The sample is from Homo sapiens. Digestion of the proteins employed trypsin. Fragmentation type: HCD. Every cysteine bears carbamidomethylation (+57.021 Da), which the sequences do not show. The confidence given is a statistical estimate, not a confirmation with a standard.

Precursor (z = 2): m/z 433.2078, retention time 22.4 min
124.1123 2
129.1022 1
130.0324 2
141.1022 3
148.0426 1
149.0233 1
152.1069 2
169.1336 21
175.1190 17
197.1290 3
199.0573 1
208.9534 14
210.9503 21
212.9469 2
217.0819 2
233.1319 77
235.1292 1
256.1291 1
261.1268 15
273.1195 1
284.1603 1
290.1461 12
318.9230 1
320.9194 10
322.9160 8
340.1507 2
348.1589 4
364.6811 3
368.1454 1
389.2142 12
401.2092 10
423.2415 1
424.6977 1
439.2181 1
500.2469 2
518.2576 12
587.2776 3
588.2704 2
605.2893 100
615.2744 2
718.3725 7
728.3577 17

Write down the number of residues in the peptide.
7 amino acid residues.

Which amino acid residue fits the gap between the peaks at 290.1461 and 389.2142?
Delta = 99.0681; match: valine (V) (residue mass 99.0684).

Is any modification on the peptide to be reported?
Yes; oxidation on M1.

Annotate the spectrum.
y(1)+ +R: 175.1190
y(2)+ +D: 290.1461
y(3)+ +V: 389.2142
y(4)+ +E: 518.2576
y(5)+ +S: 605.2893
y(6)+ +I: 718.3725
b(2)+ +M[Oxidation]I: 261.1268
b(3)+ +S: 348.1589
y(2)-NH3+: 273.1195
y(4)-H2O+: 500.2469
y(5)-H2O+: 587.2776
b(2)-CH4SO+: 197.1290
b(3)-CH4SO+: 284.1603
a(2)+: 233.1319
precursor-CH4SO++: 401.2092
precursor-NH3++: 424.6977
int. SE: 217.0819

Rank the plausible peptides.
M[Oxidation]ISEVDR
Assignment confidence: almost certain, 99%